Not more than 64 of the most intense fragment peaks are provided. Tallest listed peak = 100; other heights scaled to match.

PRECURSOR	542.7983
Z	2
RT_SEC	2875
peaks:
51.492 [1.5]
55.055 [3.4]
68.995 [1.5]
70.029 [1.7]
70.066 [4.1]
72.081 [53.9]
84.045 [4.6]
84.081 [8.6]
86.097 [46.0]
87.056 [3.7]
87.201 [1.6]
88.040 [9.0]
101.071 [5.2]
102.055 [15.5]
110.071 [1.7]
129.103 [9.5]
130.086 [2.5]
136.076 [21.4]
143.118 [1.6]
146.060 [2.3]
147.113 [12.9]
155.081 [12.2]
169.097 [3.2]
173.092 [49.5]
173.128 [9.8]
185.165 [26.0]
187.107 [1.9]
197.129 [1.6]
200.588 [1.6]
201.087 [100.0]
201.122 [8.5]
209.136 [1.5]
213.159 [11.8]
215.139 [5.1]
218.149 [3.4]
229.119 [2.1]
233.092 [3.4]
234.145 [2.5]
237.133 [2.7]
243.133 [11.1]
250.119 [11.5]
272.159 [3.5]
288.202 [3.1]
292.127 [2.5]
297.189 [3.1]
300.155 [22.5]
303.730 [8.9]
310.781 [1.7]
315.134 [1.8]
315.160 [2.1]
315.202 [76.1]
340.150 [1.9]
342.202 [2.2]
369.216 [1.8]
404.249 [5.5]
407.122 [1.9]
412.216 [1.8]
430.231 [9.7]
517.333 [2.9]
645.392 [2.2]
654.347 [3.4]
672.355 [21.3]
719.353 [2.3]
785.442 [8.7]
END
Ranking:
  AEVIEIDPAK (secure, 99%)
PTMs: none
Monoisotopic mass: 1083.5812 Da
Intensity explained: 80%
Bond coverage: 8 of 9
Precursor neutral mass: 1083.582 Da
Order not shown by the fragments: A1-E2
Fragment matches:
b2	201.087
y3	315.202
imm V	72.081
a2	173.092
imm L/I	86.097
internal VI-CO	185.165
b3	300.155
y6	672.355
imm E	102.055
y1	147.113
internal VI	213.159
internal IE	243.133
y4	430.231
y1-H2O	129.103
imm D	88.040
y7	785.442
imm K-NH3	84.081
y2-NH3	201.122
internal IE-CO	215.139
imm E-H2O	84.045
imm P	70.066
y5²⁺	272.159
y2	218.149
y6-H2O	654.347
internal PA	169.097
y1-NH3	130.086
internal EVI	342.202
internal EV	229.119
y4-H2O	412.216

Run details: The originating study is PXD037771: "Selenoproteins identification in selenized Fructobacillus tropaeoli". The sample originates from Fructobacillus tropaeoli. Sample conditions: strain: CRL 2034; material: cell-free extract; medium: MRSf; time: 24 h growth; extract: size-exclusion chromatography selenium peak fraction, trypsin digest. Protease used: trypsin. Spectra were recorded on Q Exactive HF using HCD fragmentation.